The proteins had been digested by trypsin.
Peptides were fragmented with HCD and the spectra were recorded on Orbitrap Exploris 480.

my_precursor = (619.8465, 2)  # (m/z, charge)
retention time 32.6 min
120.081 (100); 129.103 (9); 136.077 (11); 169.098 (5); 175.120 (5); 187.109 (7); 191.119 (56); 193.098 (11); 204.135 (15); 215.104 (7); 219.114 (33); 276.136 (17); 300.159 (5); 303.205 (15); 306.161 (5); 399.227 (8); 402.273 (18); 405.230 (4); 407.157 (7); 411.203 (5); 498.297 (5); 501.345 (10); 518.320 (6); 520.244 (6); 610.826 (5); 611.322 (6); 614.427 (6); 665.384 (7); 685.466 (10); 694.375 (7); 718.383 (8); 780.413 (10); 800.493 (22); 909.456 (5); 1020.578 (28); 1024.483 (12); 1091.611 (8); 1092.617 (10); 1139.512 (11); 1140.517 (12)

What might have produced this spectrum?
FAGYDALVVVGK
P(correct): 0.99

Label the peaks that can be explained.
y2 +GK (204.135) | y3 +V (303.205) | y4 +V (402.273) | y5 +V (501.345) | y6 +L (614.427) | y7 +A (685.466) | y8 +D (800.493) | y10 +GY (1020.578) | y11 +A (1091.611) | b2 +FA (219.114) | b3 +G (276.136) | y1-H2O (129.103) | y2-NH3 (187.109) | a2 (191.119) | internal-DAL (300.159) | internal-DALV (399.227) | internal-AGYD (407.157) | imm(F) (120.081) | imm(Y) (136.077) | y11 13C (1092.617)
Probably co-isolated: VDDEDFLVMR (2+), giving y1 (175.120) | b2 (215.104) | y2 (306.161) | y3 (405.230) | y5 (665.384) | y6 (780.413) | y7 (909.456) | y8 (1024.483) | y9 (1139.512)